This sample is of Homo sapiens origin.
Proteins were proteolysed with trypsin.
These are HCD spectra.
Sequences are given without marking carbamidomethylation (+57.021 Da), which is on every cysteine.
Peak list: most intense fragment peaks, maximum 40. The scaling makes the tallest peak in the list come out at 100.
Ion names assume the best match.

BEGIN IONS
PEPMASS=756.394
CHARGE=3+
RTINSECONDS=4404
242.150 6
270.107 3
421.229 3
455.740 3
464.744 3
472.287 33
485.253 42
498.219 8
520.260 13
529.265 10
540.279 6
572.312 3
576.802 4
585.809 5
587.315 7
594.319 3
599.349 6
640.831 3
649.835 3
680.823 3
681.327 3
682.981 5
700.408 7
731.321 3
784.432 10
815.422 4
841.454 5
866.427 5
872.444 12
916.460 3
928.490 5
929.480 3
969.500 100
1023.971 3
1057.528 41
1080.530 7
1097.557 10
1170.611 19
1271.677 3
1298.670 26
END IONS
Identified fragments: y4 472.287, y5 587.315, y7 815.422, y8 872.444, y9 969.500, y9 2+ 485.253, y10 1097.557, b5 599.349, b7 784.432, b8 841.454, b8 2+ 421.229, b9 928.490, b9 2+ 464.744, b10 1057.528, b10 2+ 529.265, b11 1170.611, b11 2+ 585.809, b12 1298.670, b12 2+ 649.835, y10-NH3 1080.530, y10-H2O 2+ 540.279, b9-H2O 2+ 455.740, b10-H2O 2+ 520.260, b11-H2O 2+ 576.802, b12-H2O 2+ 640.831, internal IQ 242.150, internal PGD 270.107, internal PGDLD 498.219
Call: VRLTEGQGSEIQPGDLDPLSR - 0.99
PTMs: none
Intensity explained: 90%
Bonds covered: 11 of 20
Protein's organism: Homo sapiens
Measured neutral mass: 2266.160 Da